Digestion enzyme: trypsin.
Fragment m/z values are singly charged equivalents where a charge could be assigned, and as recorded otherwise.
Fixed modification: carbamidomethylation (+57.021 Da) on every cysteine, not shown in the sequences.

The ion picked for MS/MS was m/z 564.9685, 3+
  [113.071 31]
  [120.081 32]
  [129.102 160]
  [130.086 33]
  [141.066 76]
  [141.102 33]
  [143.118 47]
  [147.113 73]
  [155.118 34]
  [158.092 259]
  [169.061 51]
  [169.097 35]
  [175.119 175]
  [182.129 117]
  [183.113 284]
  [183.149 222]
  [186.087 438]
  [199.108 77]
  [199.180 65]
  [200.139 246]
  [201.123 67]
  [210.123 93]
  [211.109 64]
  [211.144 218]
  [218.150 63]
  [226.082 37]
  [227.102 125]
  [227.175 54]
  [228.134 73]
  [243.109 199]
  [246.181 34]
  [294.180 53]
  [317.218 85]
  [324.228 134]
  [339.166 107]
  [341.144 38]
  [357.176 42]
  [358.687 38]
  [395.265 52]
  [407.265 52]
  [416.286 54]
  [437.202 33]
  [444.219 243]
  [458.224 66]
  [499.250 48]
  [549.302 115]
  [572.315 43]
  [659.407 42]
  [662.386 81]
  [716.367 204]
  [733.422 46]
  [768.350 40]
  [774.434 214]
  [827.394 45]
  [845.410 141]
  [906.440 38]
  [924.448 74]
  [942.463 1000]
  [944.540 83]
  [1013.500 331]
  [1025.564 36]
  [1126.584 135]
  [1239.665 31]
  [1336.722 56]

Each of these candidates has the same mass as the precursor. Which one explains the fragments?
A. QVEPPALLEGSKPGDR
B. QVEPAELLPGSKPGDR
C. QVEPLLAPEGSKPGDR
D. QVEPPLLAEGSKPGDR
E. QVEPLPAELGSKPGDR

Option C.

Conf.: 99%
Identified fragments:
141.102: int(AP-CO)
158.092: y1-NH3
169.097: int(AP)
175.119: y1
183.149: int(PL-CO)
199.108: int(EP-CO)
199.180: int(LL-CO)
200.139: a2
210.123: b2-H2O
211.109: b2-NH3
211.144: int(PL)
227.102: int(EP)
227.175: int(LL)
228.134: b2
324.228: int(PLL)
339.166: b3-H2O
357.176: b3
358.687: y7(2+)
395.265: int(PLLA)
437.202: b4-NH3
444.219: y4
499.250: int(PEGSK)
549.302: b5-H2O
572.315: y5
662.386: b6-H2O
716.367: y7
733.422: b7-H2O
827.394: y8-H2O
845.410: y8
924.448: y9-H2O
942.463: y9
1013.500: y10
1126.584: y11
1239.665: y12
1336.722: y13